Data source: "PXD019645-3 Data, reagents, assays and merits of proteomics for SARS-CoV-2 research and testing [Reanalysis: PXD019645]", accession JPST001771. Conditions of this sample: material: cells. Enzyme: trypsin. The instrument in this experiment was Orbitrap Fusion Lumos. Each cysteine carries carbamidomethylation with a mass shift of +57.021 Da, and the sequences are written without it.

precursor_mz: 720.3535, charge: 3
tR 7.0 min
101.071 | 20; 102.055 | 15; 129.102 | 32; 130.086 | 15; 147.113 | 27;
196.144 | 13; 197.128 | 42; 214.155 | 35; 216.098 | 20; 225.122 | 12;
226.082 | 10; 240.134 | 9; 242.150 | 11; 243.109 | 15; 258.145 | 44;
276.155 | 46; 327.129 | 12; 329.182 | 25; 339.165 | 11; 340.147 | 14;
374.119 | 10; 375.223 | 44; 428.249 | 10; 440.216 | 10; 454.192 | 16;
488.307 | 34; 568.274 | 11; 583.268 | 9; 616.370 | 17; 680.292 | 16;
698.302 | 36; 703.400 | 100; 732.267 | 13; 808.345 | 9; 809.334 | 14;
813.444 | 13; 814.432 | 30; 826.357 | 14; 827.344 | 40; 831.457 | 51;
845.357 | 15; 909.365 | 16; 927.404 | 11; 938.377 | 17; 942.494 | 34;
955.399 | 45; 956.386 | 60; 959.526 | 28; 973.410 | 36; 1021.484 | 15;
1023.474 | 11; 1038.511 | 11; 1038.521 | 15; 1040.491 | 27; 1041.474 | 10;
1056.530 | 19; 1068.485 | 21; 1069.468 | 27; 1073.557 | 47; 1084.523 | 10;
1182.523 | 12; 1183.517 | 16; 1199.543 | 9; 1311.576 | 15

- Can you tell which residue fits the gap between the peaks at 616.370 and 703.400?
  The gap is 87.030, which matches serine (S), residue mass 87.032.

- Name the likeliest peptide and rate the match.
  QLDDKDEEINQQSQLVEK
Certainty: 99%
Other contenders: nothing close

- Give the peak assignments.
  y1	147.113
y2	276.155
y3	375.223
y4	488.307
y5	616.370
y6	703.400
y7	831.457
y9	1073.557
b2	242.150
b8	973.410
y1-H2O	129.102
y1-NH3	130.086
y2-H2O	258.145
y7-H2O	813.444
y7-NH3	814.432
y8-NH3	942.494
y9-NH3	1056.530
b2-NH3	225.122
b3-H2O	339.165
b3-NH3	340.147
b4-H2O	454.192
b5-NH3	583.268
b6-NH3	698.302
b7-H2O	826.357
b7-NH3	827.344
b8-H2O	955.399
b8-NH3	956.386
b9-H2O	1068.485
b9-NH3	1069.468
b10-H2O	1182.523
b10-NH3	1183.517
b11-NH3	1311.576
a1	101.071
a2	214.155
a3	329.182
int. QS	216.098
int. NQ	243.109
int. DEE	374.119
int. SQLV	428.249
imm(E)	102.055

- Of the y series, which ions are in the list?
  y1, y2, y3, y4, y5, y6, y7 and y9.

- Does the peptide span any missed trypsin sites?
  1, located after K5.